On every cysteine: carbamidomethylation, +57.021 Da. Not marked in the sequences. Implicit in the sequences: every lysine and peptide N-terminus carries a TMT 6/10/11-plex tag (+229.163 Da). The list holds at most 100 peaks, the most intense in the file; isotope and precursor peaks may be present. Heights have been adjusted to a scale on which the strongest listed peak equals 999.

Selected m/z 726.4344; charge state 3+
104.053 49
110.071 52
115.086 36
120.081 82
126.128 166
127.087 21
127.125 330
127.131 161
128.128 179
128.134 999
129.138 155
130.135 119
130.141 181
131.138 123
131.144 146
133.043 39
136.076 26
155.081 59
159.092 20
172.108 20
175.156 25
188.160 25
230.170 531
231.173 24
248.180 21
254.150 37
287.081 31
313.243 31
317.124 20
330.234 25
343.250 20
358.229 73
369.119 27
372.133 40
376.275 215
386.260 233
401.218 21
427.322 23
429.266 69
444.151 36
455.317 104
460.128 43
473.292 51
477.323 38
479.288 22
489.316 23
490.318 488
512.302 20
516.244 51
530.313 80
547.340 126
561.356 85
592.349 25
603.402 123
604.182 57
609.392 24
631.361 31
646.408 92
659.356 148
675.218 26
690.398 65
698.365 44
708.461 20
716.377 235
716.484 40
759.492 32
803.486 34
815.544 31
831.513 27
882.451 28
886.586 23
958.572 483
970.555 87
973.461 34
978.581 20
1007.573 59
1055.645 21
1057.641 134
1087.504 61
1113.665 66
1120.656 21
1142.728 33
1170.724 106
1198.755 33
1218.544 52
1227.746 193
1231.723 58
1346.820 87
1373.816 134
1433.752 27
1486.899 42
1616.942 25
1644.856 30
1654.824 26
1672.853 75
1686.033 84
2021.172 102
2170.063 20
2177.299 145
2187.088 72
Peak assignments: y1 +K 376.28 | y2 +N 490.32 | y3 +A 561.36 | y4 +E 690.40 | y5 +L 803.49 | y7 +GF 1007.57 | y8 +L 1120.66 | b4 958.57 | b5 +V 1057.64 | b6 +L 1170.72 | b7 +G 1227.75 | b10 +FLE 1616.94 | y2-NH3 473.29 | a3 815.54 | a6 1142.73 | precursor 2177.30 | Imm-F 120.08 | intact tag 230.17 | reporter ion 126.13 | reporter ion 127.13 | reporter ion 127.13 | reporter ion 128.13 | reporter ion 128.13 | reporter ion 129.14 | reporter ion 130.14 | reporter ion 130.14 | reporter ion 131.14 | reporter ion 131.14 | intact tag+i 231.17
Peptide call: KQQDVLGFLEANK
Reliability: 70%
Also possible: QKQDVLGFLEANK (25%)
These differ by one swap of neighbours.

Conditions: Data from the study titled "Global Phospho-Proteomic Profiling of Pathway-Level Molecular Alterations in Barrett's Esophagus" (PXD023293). The sample material stems from Homo sapiens. Digest: trypsin. Instrument = Q Exactive HF-X. The software merged each recognised isotope cluster into one peak at charge 1.